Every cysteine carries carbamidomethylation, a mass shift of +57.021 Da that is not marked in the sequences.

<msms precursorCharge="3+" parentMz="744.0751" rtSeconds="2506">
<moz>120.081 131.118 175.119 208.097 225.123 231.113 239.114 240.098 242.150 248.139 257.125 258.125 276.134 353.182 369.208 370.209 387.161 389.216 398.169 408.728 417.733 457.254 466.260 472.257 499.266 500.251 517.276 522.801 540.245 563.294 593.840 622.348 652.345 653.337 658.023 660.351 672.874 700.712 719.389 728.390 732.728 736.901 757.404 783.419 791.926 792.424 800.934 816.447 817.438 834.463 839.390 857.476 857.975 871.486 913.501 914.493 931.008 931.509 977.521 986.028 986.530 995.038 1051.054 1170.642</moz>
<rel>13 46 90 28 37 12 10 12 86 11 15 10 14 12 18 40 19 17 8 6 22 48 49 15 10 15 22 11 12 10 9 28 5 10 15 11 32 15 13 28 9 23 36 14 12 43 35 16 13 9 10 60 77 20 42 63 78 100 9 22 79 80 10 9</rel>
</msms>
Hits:
1. LQQFIQQTGAALPPPPRPDR (prob. 99%)
PTMs: none
Molecular formula: C100H160N30O28
Monoisotopic mass: 2229.2018 Da
Matched intensity: 81%
Cleavages seen: 13 of 19
From protein: Ras association domain-containing protein 7 (RASSF7, Q02833)
Order not fixed by the main ion series: L1-Q2, P15-D19
Ions assigned: 120.081 F immonium, 175.119 y1, 225.123 b2-NH3, 242.150 b2, 248.139 int. QF-CO, 257.125 int. QQ, 276.134 int. QF, 353.182 b3-NH3, 369.208 y6^2+, 370.209 b3, 389.216 int. QFI, 408.728 y7-H2O^2+, 417.733 y7^2+, 457.254 y8-H2O^2+, 466.260 y8^2+, 499.266 b4-H2O, 500.251 b4-NH3, 517.276 b4, 522.801 y9^2+, 563.294 int. PPRPD, 593.840 y11^2+, 622.348 y12^2+, 660.351 int. PPPRPD, 672.874 y13^2+, 719.389 y6-H2O, 728.390 y14-NH3^2+, 736.901 y14^2+, 791.926 y15-H2O^2+, 792.424 y15-NH3^2+, 800.934 y15^2+, 816.447 y7-H2O, 817.438 y7-NH3, 834.463 y7, 857.476 y16^2+, 857.975 y16^2+ iso1, 913.501 y8-H2O, 914.493 y8-NH3, 931.008 y17^2+, 931.509 y8, 986.028 y18-H2O^2+, 986.530 y18-NH3^2+, 995.038 y18^2+

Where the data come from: Species of origin: Homo sapiens. Fragmentation: HCD.